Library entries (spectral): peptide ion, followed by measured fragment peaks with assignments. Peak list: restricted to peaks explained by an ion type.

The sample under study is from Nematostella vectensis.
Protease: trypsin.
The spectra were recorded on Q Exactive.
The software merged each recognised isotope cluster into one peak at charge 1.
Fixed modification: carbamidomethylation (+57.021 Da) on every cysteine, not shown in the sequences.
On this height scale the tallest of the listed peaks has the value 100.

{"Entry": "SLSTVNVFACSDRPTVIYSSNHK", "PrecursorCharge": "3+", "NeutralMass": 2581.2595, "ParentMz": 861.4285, "mass": [189.086, 201.123, 214.118, 270.145, 284.170, 288.154, 371.192, 470.256, 572.276, 584.304, 701.379, 735.337, 848.415, 855.422, 1089.015, 1127.591, 1145.594, 1301.690, 1663.784, 1717.783, 1734.818, 1864.869, 1881.885, 1980.961, 2076.986, 2094.999, 2194.067, 2295.108, 2364.123, 2382.146], "intensity": [1, 19, 3, 6, 4, 4, 11, 3, 3, 6, 2, 4, 5, 3, 3, 3, 1, 5, 13, 4, 27, 14, 77, 18, 11, 100, 27, 19, 13, 61], "label": ["internal-ST", "b2", "internal-VN", "b3-H2O", "y2", "b3", "b4-H2O", "b5-H2O", "y5", "b6-H2O", "b7", "y6", "y7", "prec-H2O 3+", "y19-NH3 2+", "y10-H2O", "y10", "y11", "y14", "y15-NH3", "b16", "y16-NH3", "y16", "y17", "y18-H2O", "y18", "y19", "y20", "y21-H2O", "y21"]}
Assignment confidence: 0.99